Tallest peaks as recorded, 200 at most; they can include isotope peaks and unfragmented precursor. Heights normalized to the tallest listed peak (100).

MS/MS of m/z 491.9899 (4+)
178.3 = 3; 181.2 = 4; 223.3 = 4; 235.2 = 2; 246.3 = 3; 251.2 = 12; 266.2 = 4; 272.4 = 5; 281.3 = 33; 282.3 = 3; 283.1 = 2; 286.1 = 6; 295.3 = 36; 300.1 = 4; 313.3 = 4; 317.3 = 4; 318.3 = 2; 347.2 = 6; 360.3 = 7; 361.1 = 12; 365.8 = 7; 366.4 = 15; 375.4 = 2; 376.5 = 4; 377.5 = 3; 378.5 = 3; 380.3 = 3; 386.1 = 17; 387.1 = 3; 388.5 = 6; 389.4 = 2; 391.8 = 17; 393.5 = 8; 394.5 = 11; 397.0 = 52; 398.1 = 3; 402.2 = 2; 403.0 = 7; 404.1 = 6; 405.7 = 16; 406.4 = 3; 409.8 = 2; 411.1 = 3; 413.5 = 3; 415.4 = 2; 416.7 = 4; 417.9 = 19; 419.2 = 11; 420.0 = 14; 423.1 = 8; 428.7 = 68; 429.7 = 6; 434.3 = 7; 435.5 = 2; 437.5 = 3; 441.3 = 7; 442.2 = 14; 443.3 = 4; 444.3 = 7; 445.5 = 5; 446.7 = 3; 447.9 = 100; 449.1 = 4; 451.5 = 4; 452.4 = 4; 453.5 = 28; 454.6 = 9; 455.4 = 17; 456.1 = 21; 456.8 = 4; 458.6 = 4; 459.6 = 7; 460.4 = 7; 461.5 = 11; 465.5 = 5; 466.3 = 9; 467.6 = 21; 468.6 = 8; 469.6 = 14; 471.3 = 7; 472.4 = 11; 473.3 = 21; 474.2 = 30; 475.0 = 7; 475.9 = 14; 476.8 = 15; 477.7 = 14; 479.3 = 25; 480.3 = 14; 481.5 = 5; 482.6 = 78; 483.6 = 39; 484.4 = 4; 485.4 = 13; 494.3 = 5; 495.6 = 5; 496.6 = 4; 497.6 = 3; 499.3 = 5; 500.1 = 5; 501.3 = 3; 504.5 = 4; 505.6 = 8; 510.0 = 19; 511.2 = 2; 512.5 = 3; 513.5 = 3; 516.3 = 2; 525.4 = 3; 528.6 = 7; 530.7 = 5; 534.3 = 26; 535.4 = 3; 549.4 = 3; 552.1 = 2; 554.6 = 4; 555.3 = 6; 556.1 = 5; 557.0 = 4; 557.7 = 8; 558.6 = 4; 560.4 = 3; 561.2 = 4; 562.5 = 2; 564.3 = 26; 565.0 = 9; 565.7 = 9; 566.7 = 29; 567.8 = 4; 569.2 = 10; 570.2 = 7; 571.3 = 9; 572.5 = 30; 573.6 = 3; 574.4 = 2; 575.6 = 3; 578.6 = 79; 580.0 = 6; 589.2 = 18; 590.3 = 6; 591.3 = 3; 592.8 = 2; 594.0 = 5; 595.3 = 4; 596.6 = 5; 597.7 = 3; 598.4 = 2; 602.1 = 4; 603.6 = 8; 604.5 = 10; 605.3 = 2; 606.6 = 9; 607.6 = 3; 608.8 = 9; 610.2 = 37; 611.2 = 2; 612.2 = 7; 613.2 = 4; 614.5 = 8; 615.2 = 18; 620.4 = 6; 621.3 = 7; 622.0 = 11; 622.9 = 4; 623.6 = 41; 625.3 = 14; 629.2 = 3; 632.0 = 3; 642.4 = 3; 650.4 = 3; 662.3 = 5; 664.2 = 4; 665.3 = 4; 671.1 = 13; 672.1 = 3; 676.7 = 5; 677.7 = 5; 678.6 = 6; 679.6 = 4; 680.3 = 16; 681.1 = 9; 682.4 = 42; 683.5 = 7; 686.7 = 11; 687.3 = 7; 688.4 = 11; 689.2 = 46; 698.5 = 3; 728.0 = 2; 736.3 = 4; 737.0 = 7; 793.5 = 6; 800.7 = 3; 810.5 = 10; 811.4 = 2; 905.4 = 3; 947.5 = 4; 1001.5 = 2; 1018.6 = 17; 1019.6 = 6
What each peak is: y1 = 181.2 | b2 = 251.2 | y2 = 295.3 | y3 = 366.4 | b7(2+) = 417.9 | b11(3+) = 428.7 | b12(3+) = 447.9 | b8(2+) = 453.5 | y8(2+) = 474.2 | y13(3+) = 505.6 | b9(2+) = 510.0 | y10(2+) or y15-18(3+) = 566.7 | b5-18 = 571.3 | y15(3+) = 572.5 | b10(2+) = 578.6 | b5 = 589.2 | b5 iso1 = 590.3 | y16(3+) = 610.2 | y11(2+) = 623.6 | y5 = 625.3 | b12(2+) = 671.1 | y6 = 682.4 | y6 iso1 = 683.5 | y12(2+) = 689.2 | y7 = 810.5 | y7 iso1 = 811.4 | b9 = 1018.6 | b9 iso1 = 1019.6
Interpretation: HLNSHMNALHQGMQANR(+6)
P(correct): 99%
Other possibilities: none found
PTMs: a heavy SILAC label on R17
Cleavages seen: 14 of 16
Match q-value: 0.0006
Species: Mus musculus

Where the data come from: Species sampled: Mus musculus. The sample: strain: TtT/GF; material: cultured cells; silac mix: vehicle (light) and SB431542 TGFβ receptor I inhibitor (heavy); fraction: fraction 24. Digestion of the proteins employed trypsin. Source instrument: LTQ Orbitrap. Low-resolution MS/MS; allow 0.5 m/z on fragment masses.